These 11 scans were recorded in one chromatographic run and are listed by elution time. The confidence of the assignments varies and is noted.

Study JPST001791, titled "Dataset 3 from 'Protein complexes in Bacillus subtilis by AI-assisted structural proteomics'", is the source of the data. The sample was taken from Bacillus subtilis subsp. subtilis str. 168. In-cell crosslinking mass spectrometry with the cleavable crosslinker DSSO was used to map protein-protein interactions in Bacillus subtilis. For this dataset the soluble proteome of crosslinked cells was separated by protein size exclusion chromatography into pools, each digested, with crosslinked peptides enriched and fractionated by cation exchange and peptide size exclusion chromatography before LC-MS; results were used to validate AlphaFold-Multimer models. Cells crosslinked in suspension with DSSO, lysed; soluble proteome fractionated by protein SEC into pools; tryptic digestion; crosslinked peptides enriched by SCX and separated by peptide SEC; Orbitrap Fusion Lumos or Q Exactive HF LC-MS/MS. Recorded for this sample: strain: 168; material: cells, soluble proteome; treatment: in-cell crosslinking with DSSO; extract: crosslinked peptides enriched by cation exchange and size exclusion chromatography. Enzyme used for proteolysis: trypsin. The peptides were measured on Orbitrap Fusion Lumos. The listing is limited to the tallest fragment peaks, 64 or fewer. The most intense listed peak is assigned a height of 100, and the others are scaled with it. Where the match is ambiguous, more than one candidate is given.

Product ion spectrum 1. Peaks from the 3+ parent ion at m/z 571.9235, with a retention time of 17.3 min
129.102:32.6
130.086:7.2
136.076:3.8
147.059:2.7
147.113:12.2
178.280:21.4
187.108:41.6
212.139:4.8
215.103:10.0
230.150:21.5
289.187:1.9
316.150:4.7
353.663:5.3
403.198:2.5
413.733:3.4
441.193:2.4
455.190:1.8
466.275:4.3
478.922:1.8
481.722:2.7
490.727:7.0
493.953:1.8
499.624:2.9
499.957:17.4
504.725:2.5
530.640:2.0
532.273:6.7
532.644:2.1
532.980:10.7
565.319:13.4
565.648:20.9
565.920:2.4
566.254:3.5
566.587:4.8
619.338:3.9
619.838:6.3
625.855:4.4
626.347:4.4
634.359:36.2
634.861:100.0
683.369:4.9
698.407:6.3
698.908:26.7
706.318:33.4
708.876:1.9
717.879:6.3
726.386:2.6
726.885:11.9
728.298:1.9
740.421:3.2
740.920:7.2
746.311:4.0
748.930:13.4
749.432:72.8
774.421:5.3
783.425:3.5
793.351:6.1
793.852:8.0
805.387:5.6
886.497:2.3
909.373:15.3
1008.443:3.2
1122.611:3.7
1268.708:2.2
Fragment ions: 147.113 is y1, 289.187 is y3, 532.273 is y5, 706.318 is y6, 353.663 is y6^2+, 805.387 is y7, 403.198 is y7^2+, 793.351 is y13^2+, 746.311 is b7, 909.373 is b8, 455.190 is b8^2+, 1008.443 is b9, 504.725 is b9^2+, 129.102 is y1-H2O, 130.086 is y1-NH3, 728.298 is b7-H2O, 565.920 is parent-H2O^3+, 136.076 is imm. Y, 566.254 is parent-H2O^3+ isotope, 566.587 is parent-H2O^3+ 2nd isotope, 793.852 is y13^2+ isotope
Putative peptide: GATTHYDYVC[+71.0371]NEAAK
Confidence: 0.90
Species: Bacillus subtilis
Observed mass: 1712.749 Da

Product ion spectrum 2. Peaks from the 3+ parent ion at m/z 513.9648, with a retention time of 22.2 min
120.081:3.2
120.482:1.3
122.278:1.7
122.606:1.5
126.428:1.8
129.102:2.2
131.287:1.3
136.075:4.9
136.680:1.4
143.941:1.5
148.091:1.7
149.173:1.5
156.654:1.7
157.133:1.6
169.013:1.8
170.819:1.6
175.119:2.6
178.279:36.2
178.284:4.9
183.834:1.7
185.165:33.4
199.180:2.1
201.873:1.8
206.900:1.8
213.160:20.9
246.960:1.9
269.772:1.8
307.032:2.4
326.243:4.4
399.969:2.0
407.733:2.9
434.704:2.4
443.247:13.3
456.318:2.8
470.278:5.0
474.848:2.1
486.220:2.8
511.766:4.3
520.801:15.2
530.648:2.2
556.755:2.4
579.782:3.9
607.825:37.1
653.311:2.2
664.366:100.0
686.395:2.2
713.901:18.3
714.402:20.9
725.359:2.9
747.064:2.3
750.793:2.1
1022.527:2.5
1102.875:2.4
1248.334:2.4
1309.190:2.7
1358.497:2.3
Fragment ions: 175.119 is y1, 470.278 is y9^2+, 520.801 is y10^2+, 607.825 is y11^2+, 664.366 is y12^2+, 443.247 is y12^3+, 713.901 is y13^2+, 213.160 is b2, 326.243 is b3, 407.733 is b7^2+, 185.165 is a2, 714.402 is y13^2+ isotope
Putative peptide: IVLC[+71.0371]TGRPIGGVQR
Confidence: 0.90
Species: Bacillus subtilis
Observed mass: 1538.873 Da

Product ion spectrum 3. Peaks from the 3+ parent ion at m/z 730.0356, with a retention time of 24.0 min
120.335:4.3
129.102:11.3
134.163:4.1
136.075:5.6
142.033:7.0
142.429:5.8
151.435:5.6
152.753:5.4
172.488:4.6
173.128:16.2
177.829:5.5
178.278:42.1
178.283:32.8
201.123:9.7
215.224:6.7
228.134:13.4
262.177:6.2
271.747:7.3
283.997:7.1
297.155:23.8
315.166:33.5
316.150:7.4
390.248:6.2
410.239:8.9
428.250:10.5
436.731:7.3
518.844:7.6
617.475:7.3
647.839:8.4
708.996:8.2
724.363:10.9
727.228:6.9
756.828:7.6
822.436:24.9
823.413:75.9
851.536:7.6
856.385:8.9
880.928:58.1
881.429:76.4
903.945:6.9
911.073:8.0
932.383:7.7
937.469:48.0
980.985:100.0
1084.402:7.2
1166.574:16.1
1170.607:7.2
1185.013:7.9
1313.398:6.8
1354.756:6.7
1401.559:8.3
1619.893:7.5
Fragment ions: 822.436 is y7, 1170.607 is y10, 823.413 is y14^2+, 880.928 is y15^2+, 937.469 is y16^2+, 980.985 is y17^2+, 228.134 is b3, 315.166 is b4, 428.250 is b5, 129.102 is y1-H2O, 297.155 is b4-H2O, 410.239 is b5-H2O, 724.363 is parent-NH3^3+, 173.128 is int. IS-CO, 201.123 is int. IS, 316.150 is int. SID, 136.075 is imm. Y, 881.429 is y15^2+ isotope
Putative peptide: GGISIDPYTNYGKPGTKYEK
Confidence: 0.90
PTMs: none
Error: +0.1 ppm
Intensity explained: 64%
Backbone bonds with an ion: 6 of 19
Species: Bacillus subtilis
Observed mass: 2187.085 Da
Order not shown by the fragments: G1-I3, P7-N10, Y11-K13, P14-K20

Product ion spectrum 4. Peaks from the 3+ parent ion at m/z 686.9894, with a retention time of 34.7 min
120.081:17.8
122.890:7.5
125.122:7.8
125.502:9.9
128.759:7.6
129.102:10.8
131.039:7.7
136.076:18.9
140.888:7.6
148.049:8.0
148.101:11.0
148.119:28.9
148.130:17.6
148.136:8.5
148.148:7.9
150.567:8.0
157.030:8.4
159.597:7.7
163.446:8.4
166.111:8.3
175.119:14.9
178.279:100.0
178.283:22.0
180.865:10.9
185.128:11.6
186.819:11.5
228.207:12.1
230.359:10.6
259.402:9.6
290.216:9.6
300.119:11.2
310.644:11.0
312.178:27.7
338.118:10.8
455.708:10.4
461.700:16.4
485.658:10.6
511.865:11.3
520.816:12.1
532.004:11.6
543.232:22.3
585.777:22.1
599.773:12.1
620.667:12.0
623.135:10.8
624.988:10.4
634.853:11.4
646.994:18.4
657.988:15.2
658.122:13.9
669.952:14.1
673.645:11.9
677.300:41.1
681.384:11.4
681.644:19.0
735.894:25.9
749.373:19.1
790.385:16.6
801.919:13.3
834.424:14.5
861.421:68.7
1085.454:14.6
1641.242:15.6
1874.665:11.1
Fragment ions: 175.119 is y1, 312.178 is y2, 677.300 is y5, 790.385 is y6, 861.421 is y7, 461.700 is b7^2+, 1085.454 is b8, 543.232 is b8^2+, 599.773 is b9^2+, 120.081 is imm. F, 136.076 is imm. Y
Putative peptide: FENRPMM[Oxidation]YIALSYDHR
Confidence: 0.55
Competing matches: FENRPM[Oxidation]MYIALSYDHR (confidence 0.35)
Species: Bacillus subtilis
Observed mass: 2057.946 Da

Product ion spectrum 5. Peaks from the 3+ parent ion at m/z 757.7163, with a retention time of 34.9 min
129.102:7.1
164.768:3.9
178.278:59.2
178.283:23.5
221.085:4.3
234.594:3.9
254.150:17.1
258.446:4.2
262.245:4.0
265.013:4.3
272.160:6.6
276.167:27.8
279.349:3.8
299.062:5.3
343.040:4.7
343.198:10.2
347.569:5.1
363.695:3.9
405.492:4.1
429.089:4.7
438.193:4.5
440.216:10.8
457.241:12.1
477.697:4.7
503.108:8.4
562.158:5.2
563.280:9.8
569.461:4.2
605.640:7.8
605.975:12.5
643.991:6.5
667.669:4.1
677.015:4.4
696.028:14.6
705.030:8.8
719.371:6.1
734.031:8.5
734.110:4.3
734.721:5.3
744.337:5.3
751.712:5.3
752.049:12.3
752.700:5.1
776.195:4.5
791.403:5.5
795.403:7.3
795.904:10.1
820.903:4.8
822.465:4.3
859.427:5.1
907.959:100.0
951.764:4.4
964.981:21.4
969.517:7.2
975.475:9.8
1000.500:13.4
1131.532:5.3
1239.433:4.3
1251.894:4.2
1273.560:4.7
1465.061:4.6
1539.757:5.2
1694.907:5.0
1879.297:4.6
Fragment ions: 276.167 is y2, 563.280 is y5, 719.371 is y7, 969.517 is y9, 795.403 is y14^2+, 859.427 is y15^2+, 907.959 is y16^2+, 964.981 is y17^2+, 1000.500 is y18^2+, 705.030 is y19^3+, 272.160 is b3, 343.198 is b4, 457.241 is b5, 254.150 is b3-H2O, 440.216 is b5-NH3, 751.712 is parent-H2O^3+, 752.049 is parent-NH3^3+, 795.904 is y14^2+ isotope
Putative peptide: GTLANPQYEQTVIHGVATDTR
Confidence: 0.90
PTMs: none
Error: -0.9 ppm
Intensity explained: 47%
Backbone bonds with an ion: 10 of 20
Species: Bacillus subtilis
Observed mass: 2270.127 Da
Order not shown by the fragments: G1-T2, Y8-V12, I13-H14, G15-V16, A17-D19, T20-R21

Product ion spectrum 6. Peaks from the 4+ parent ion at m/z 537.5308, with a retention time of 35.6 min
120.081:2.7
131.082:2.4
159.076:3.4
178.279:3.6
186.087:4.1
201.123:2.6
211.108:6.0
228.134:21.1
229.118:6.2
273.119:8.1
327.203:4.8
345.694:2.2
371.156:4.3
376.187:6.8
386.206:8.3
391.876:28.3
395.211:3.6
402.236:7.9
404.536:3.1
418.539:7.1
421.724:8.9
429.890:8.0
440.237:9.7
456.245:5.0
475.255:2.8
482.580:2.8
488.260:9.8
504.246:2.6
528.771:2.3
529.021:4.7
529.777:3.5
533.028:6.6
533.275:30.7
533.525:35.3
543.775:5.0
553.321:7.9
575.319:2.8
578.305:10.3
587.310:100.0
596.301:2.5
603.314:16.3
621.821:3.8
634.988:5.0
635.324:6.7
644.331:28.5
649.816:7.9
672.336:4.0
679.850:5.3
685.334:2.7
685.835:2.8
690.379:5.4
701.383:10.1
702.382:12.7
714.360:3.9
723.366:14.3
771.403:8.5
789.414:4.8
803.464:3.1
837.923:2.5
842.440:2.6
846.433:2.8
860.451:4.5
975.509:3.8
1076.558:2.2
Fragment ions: 440.237 is y4, 553.321 is y5, 690.379 is y6, 345.694 is y6^2+, 803.464 is y7, 402.236 is y7^2+, 975.509 is y9, 488.260 is y9^2+, 1076.558 is y10, 587.310 is y11^2+, 391.876 is y11^3+, 644.331 is y12^2+, 429.890 is y12^3+, 679.850 is y13^2+, 723.366 is y14^2+, 482.580 is y14^3+, 846.433 is y16^2+, 228.134 is b2, 327.203 is b3, 456.245 is b4, 603.314 is b5, 702.382 is b6, 789.414 is b7, 860.451 is b8, 529.777 is y10-H2O^2+, 578.305 is y11-H2O^2+, 635.324 is y12-H2O^2+, 714.360 is y14-H2O^2+, 837.923 is y16-NH3^2+, 211.108 is b2-NH3, 771.403 is b7-H2O, 842.440 is b8-H2O, 575.319 is a5, 533.028 is parent-H2O^4+, 533.275 is parent-NH3^4+, 131.082 is int. SA-CO, 159.076 is int. SA, 186.087 is int. AN, 201.123 is int. VE-CO, 229.118 is int. VE, 273.119 is int. SAN, 371.156 is int. PTGD, 376.187 is int. VEF, 475.255 is int. VEFV, 504.246 is int. QVEF, 120.081 is imm. F, 533.525 is parent-NH3^4+ isotope
Putative peptide: VQVEFVSANPTGDLHLGHAR
Confidence: 0.99
PTMs: none
Error: +1.0 ppm
Intensity explained: 85%
Backbone bonds with an ion: 14 of 19
Species: Bacillus subtilis
Observed mass: 2146.094 Da
Order not shown by the fragments: V1-Q2, G12-D13, G17-R20

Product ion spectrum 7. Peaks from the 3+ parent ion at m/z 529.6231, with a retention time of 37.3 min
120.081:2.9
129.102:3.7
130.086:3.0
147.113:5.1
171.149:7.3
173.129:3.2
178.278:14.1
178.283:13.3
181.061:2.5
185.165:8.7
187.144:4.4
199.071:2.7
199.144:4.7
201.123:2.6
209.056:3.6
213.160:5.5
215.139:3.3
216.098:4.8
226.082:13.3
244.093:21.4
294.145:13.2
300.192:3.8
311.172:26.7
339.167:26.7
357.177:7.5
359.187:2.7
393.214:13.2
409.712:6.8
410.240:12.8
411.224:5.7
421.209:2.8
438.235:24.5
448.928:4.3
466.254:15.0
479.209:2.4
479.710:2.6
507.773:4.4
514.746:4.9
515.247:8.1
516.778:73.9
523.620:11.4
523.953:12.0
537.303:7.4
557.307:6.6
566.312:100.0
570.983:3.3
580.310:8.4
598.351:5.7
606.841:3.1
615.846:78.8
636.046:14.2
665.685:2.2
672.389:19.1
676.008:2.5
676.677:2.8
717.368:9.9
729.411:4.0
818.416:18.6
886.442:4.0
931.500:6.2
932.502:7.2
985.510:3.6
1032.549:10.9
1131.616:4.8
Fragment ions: 147.113 is y1, 580.310 is y5, 717.368 is y6, 359.187 is y6^2+, 818.416 is y7, 409.712 is y7^2+, 931.500 is y8, 466.254 is y8^2+, 1032.549 is y9, 516.778 is y9^2+, 1131.616 is y10, 566.312 is y10^2+, 615.846 is y11^2+, 672.389 is y12^2+, 729.411 is y13^2+, 244.093 is b2, 357.177 is b3, 129.102 is y1-H2O, 130.086 is y1-NH3, 507.773 is y9-H2O^2+, 557.307 is y10-H2O^2+, 606.841 is y11-H2O^2+, 226.082 is b2-H2O, 339.167 is b3-H2O, 438.235 is b4-H2O, 537.303 is b5-H2O, 216.098 is a2, 523.620 is parent-H2O^3+, 523.953 is parent-NH3^3+, 171.149 is int. VV-CO, 173.129 is int. VT-CO, 185.165 is int. IV-CO, 187.144 is int. TL-CO, 199.144 is int. VV, 201.123 is int. VT, 213.160 is int. IV, 215.139 is int. TL, 300.192 is int. VVT, 932.502 is y8 isotope
Putative peptide: ENIVVTLTHNGYVK
Confidence: 0.99
PTMs: none
Error: +0.7 ppm
Intensity explained: 76%
Backbone bonds with an ion: 10 of 13
Species: Bacillus subtilis
Observed mass: 1585.847 Da
Order not shown by the fragments: N10-V13

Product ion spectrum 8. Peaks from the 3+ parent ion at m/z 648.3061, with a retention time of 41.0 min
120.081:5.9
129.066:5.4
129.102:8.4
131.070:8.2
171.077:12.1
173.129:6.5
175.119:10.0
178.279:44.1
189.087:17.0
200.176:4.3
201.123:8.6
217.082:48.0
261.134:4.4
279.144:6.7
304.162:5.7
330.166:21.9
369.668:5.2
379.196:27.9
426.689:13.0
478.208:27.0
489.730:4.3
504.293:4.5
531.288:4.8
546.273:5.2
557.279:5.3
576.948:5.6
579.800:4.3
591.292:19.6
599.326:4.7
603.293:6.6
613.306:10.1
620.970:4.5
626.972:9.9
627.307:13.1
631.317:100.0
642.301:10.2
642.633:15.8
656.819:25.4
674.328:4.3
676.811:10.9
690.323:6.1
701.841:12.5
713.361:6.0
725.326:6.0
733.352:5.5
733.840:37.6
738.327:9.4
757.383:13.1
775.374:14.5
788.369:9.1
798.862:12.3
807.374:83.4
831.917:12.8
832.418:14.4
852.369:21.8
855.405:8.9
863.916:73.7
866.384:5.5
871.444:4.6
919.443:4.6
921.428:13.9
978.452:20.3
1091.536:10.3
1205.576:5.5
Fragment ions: 175.119 is y1, 304.162 is y2, 478.208 is y3, 591.292 is y4, 738.327 is y5, 369.668 is y5^2+, 852.369 is y6, 426.689 is y6^2+, 690.323 is y10^2+, 733.840 is y11^2+, 807.374 is y12^2+, 863.916 is y13^2+, 921.428 is y14^2+, 217.082 is b2, 330.166 is b3, 978.452 is b8, 489.730 is b8^2+, 1091.536 is b9, 546.273 is b9^2+, 1205.576 is b10, 603.293 is b10^2+, 676.811 is b11^2+, 733.352 is b12^2+, 674.328 is y5-CH4SO, 788.369 is y6-CH4SO, 701.841 is y11-CH4SO^2+, 725.326 is y11-NH3^2+, 775.374 is y12-CH4SO^2+, 798.862 is y12-NH3^2+, 831.917 is y13-CH4SO^2+, 855.405 is y13-NH3^2+, 189.087 is a2, 626.972 is parent-CH4SO^3+, 642.301 is parent-H2O^3+, 642.633 is parent-NH3^3+, 504.293 is int. LFSR, 120.081 is imm. F, 627.307 is parent-CH4SO^3+ isotope, 832.418 is y13-CH4SO^2+ isotope
Putative peptide: TDLFSREEINM[+15.9949]IC[+71.0371]ER
Confidence: 0.90
Species: Bacillus subtilis
Observed mass: 1941.896 Da

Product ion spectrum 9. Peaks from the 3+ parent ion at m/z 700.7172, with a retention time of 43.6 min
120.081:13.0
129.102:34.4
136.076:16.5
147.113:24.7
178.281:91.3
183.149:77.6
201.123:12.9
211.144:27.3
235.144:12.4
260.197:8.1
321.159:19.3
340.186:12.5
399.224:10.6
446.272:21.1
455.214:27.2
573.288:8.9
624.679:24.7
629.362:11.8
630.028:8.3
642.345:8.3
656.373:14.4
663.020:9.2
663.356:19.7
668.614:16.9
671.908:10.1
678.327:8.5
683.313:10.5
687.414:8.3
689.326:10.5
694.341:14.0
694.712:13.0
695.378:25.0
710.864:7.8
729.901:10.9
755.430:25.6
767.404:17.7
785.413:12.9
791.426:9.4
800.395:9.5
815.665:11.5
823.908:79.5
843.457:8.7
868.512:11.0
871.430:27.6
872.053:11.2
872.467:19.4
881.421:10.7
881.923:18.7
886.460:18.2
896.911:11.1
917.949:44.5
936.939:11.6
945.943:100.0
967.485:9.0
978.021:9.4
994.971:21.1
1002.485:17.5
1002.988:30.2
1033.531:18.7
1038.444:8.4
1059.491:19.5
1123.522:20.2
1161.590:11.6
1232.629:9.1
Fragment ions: 147.113 is y1, 260.197 is y2, 656.373 is y6, 785.413 is y7, 886.460 is y8, 1033.531 is y9, 1161.590 is y10, 1232.629 is y11, 729.901 is y13^2+, 872.467 is y16^2+, 624.679 is y17^3+, 663.020 is y18^3+, 642.345 is b6, 755.430 is b7, 868.512 is b8, 129.102 is y1-H2O, 767.404 is y7-H2O, 340.186 is b3-NH3, 201.123 is a2, 694.712 is parent-H2O^3+, 399.224 is int. GEVI, 120.081 is imm. F, 663.356 is y18^3+ isotope
Putative peptide: LDKGEVIIAQFTEHTSAIK
Confidence: 0.99
PTMs: none
Error: +1.7 ppm
Intensity explained: 28%
Backbone bonds with an ion: 13 of 18
Species: Bacillus subtilis
Observed mass: 2099.130 Da
Order not shown by the fragments: G4-V6, H14-A17

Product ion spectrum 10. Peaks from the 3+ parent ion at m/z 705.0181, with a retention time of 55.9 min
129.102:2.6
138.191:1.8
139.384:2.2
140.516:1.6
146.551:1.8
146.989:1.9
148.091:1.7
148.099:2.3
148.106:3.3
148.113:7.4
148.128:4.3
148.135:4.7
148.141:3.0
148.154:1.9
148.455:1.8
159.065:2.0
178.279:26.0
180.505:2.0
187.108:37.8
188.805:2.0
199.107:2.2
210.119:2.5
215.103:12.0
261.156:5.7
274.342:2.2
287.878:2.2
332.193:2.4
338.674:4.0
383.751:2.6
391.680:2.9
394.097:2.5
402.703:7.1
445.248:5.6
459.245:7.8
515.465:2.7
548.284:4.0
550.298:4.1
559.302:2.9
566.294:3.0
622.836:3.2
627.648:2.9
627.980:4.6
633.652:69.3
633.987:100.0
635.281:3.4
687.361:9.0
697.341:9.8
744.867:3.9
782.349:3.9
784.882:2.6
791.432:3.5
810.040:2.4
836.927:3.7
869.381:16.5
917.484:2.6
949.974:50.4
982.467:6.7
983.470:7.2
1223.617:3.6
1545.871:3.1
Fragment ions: 261.156 is y2, 332.193 is y3, 635.281 is y5, 782.349 is y6, 391.680 is y6^2+, 869.381 is y7, 982.467 is y8, 548.284 is y9^2+, 1223.617 is y10, 744.867 is y12^2+, 836.927 is y14^2+, 949.974 is y16^2+, 633.652 is y16^3+, 215.103 is b2, 566.294 is b10^2+, 622.836 is b11^2+, 129.102 is y1-H2O, 187.108 is a2, 633.987 is y16^3+ isotope, 983.470 is y8 isotope
Putative peptide: DVPEALHQQILSFC[+71.0371]EANK
Confidence: 0.90
Species: Bacillus subtilis
Observed mass: 2112.032 Da

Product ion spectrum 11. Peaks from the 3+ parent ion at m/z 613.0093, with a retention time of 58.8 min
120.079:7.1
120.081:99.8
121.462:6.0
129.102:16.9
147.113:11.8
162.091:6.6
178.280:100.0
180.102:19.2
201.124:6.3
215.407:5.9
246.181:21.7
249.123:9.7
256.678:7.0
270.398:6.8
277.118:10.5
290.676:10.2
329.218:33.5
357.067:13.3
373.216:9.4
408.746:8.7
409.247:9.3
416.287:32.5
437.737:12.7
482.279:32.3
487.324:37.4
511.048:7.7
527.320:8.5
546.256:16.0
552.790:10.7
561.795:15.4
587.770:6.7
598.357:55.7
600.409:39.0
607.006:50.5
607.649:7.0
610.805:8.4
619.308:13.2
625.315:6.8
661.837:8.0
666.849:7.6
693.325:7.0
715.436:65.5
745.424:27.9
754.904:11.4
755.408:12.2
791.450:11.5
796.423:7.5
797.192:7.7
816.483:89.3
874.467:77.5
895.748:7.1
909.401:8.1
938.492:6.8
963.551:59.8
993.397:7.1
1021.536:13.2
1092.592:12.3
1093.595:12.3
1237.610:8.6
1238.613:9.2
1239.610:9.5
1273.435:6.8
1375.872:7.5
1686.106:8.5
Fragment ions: 147.113 is y1, 246.181 is y2, 416.287 is y4, 487.324 is y5, 600.409 is y6, 715.436 is y7, 816.483 is y8, 408.746 is y8^2+, 963.551 is y9, 482.279 is y9^2+, 1092.592 is y10, 754.904 is y14^2+, 329.218 is b3, 527.320 is b5, 598.357 is b6, 745.424 is b7, 373.216 is b7^2+, 874.467 is b8, 437.737 is b8^2+, 1021.536 is b9, 561.795 is b10^2+, 1237.610 is b11, 619.308 is b11^2+, 796.423 is b15^2+, 129.102 is y1-H2O, 409.247 is b4-NH3, 290.676 is b6-H2O^2+, 552.790 is b10-H2O^2+, 666.849 is b12-H2O^2+, 607.006 is parent-H2O^3+, 201.124 is int. TV, 249.123 is int. FT, 277.118 is int. FE, 546.256 is int. PTAFE, 693.325 is int. PTAFEF, 120.081 is imm. F, 755.408 is y14^2+ isotope, 1093.595 is y10 isotope, 1238.613 is b11 isotope, 1239.610 is b11 2nd isotope
Putative peptide: KTVPTAFEFTDIAGIVK
Confidence: 0.99
PTMs: none
Error: +1.5 ppm
Intensity explained: 78%
Backbone bonds with an ion: 12 of 16
Species: Bacillus subtilis
Observed mass: 1836.006 Da
Order not shown by the fragments: K1-V3, P4-T5, G14-I15